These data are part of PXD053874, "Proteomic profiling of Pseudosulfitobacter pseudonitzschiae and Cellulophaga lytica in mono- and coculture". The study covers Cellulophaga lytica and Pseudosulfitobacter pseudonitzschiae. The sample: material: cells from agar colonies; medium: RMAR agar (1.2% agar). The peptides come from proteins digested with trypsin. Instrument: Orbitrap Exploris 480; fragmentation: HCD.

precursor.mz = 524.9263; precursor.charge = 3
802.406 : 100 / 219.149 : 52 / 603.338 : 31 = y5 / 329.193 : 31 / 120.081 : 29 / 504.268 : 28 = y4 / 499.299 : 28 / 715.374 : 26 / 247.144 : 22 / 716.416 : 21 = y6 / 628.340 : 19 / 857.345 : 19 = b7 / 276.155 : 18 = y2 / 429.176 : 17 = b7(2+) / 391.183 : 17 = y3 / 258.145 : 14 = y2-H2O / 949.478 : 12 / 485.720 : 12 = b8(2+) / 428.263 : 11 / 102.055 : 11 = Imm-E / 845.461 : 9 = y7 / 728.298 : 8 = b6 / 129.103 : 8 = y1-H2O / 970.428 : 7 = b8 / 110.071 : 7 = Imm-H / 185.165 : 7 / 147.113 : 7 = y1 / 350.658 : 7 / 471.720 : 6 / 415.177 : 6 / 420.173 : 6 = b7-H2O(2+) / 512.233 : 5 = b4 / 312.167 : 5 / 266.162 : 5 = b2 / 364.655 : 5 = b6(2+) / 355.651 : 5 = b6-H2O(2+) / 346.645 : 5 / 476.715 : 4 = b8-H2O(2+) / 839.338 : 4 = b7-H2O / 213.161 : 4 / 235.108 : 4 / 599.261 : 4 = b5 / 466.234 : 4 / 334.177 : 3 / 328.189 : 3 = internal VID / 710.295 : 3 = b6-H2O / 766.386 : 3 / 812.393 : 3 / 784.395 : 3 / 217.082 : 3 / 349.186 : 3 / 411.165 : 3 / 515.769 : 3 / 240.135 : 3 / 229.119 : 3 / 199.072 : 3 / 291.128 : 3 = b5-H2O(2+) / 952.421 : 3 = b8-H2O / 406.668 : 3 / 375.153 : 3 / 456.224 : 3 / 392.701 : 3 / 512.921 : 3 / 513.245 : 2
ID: HKMDSEELVIDEK
Probability correct: 0.99
Modifications: none; Bonds covered: 10 of 12; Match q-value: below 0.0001; Protein: S-adenosylmethionine:tRNA ribosyltransferase-isomerase (queA, F0RDQ5); Stretches of unproven order: H1-K2, M3-D4